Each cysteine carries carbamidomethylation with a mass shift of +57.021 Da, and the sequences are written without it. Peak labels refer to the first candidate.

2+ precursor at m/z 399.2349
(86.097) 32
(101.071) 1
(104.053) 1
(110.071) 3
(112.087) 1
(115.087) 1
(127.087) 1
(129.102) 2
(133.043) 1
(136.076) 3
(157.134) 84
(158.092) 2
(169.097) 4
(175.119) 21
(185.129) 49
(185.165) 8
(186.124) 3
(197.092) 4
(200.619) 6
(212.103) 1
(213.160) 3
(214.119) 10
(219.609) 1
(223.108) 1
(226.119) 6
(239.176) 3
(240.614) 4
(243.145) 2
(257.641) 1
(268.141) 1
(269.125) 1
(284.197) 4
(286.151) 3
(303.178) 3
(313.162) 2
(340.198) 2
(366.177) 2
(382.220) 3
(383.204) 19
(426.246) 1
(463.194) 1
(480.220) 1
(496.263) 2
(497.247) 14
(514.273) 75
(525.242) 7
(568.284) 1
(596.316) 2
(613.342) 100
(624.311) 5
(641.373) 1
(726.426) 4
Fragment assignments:
  86.097 imm L/I
  101.071 imm Q
  112.087 imm R-NH3
  157.134 a2
  158.092 y1-NH3
  175.119 y1
  185.129 b2
  185.165 internal LV-CO
  186.124 internal VN-CO
  212.103 internal NP
  213.160 internal LV
  214.119 internal VN
  226.119 internal PQ
  257.641 y4++
  284.197 b3
  286.151 y2-NH3
  303.178 y2
  382.220 y3-H2O
  383.204 y3-NH3
  496.263 y4-H2O
  497.247 y4-NH3
  514.273 y4
  596.316 y5-NH3
  613.342 y5
  726.426 y6
Peptide candidates:
#1 ALVNPQR (prob. 98%)
Molecular formula: C34H60N12O10; Mass error: -0.4 ppm; Intensity explained: 88%; Protein match: Basement membrane-specific heparan sulfate proteoglycan core protein (HSPG2, P98160); Protein's organism: Homo sapiens; Observed mass: 796.455 Da; Termini: one end was not made by the enzyme; Stretches of unproven order: N4-P5

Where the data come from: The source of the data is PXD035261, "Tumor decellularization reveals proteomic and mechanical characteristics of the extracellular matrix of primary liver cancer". Species sampled: Homo sapiens. The proteins underwent trypsin digestion. MS instrument: Orbitrap Fusion Lumos | fragmentation: HCD.